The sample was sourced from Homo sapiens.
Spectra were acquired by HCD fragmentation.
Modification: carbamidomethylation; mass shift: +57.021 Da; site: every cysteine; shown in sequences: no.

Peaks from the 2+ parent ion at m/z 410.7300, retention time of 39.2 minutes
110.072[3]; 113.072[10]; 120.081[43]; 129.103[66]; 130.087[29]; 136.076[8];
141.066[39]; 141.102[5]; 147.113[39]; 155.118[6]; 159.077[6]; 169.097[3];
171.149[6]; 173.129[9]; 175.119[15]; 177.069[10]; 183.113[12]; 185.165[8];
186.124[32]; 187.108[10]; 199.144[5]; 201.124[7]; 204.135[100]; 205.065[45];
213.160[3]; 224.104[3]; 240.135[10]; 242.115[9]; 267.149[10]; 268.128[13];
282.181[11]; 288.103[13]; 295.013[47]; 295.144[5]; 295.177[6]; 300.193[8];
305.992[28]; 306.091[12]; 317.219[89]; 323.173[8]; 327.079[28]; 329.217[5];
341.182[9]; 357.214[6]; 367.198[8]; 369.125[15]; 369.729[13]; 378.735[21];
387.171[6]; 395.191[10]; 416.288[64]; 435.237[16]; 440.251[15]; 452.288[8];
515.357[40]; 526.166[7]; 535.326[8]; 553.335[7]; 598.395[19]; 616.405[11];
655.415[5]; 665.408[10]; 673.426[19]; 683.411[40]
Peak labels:
* 147.11 = y1 +K
* 204.14 = y2 +G
* 317.22 = y3 +L
* 416.29 = y4 +V
* 515.36 = y5 +V
* 616.41 = y6 +T
* 673.43 = y7 +G
* 205.07 = b2 +M[+15.9949]G
* 129.10 = y1-H2O
* 130.09 = y1-NH3
* 186.12 = y2-H2O
* 187.11 = y2-NH3
* 300.19 = y3-NH3
* 598.40 = y6-H2O
* 655.42 = y7-H2O
* 141.07 = b2-CH4SO
* 242.12 = b3-CH4SO
* 288.10 = b3-H2O
* 341.18 = b4-CH4SO
* 387.17 = b4-H2O
* 440.25 = b5-CH4SO
* 553.34 = b6-CH4SO
* 177.07 = a2
* 378.74 = precursor-CH4SO^2
* 159.08 = int(GT)
* 171.15 = int(VV-CO)
* 173.13 = int(TV-CO)
* 183.11 = int(TV-H2O)
* 185.17 = int(VL-CO)
* 199.14 = int(VV)
* 201.12 = int(TV)
* 213.16 = int(VL)
* 357.21 = int(GTVV)
Call: M[+15.9949]GTVVLGK, strong, 90%
Molecular formula: C35H65N9O11S; Error: -8.5 ppm; Residues the ladder does not order: none